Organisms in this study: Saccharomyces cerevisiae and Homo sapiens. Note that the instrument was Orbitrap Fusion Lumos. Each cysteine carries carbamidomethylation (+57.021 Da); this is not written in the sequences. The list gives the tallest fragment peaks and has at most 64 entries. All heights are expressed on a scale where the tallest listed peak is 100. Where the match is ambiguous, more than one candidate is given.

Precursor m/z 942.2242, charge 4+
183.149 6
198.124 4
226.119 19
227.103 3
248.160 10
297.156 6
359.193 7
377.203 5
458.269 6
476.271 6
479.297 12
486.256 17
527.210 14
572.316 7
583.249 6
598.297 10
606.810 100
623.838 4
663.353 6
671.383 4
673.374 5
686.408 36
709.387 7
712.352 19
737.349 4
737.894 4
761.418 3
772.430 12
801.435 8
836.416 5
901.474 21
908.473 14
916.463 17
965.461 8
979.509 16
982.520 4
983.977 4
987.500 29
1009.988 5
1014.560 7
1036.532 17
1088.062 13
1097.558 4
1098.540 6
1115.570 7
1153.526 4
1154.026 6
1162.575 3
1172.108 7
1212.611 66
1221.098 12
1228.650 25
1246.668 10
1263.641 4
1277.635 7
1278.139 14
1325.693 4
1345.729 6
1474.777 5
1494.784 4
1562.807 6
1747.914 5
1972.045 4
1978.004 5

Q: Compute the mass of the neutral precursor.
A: It comes to 3764.868 Da, via (m/z − 1.00728) × 4.

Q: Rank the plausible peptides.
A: KEEVPEPVAGPIVESSVTEKS[Phospho]PALPQADDPIVETK
Match confidence: 95%
Alternative assignments: none close

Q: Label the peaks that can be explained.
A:
m/z 606.810: y11²⁺
m/z 1212.611: y11
m/z 686.408: y6
m/z 987.500: y9
m/z 1228.650: b12-H2O
m/z 712.352: b6
m/z 226.119: internal PQ
m/z 1036.532: b10
m/z 486.256: b4
m/z 916.463: y8
m/z 979.509: b9
m/z 1278.139: b24²⁺+i
m/z 527.210: internal PQADD
m/z 908.473: b8
m/z 1088.062: b21-H3PO4²⁺
m/z 1221.098: b23²⁺
m/z 1246.668: b12
m/z 598.297: y11-NH3²⁺
m/z 248.160: y2
m/z 801.435: y7
m/z 1277.635: b24²⁺
m/z 359.193: a3
m/z 1172.108: b23-H3PO4²⁺
m/z 476.271: y4
m/z 1345.729: b13
m/z 297.156: internal PQA
m/z 1562.807: y15-H3PO4
m/z 1098.540: y10-NH3
m/z 663.353: y12²⁺
m/z 377.203: y3
m/z 1474.777: b14
m/z 1978.004: b19
m/z 1009.988: y18²⁺
m/z 1747.914: b17
m/z 673.374: b13²⁺
m/z 623.838: b12²⁺
m/z 1325.693: y12
m/z 737.894: b14²⁺
m/z 198.124: internal PQ-CO
m/z 227.103: internal PE

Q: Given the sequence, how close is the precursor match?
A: We calculate m/z 942.2235, so the error is +0.7 ppm.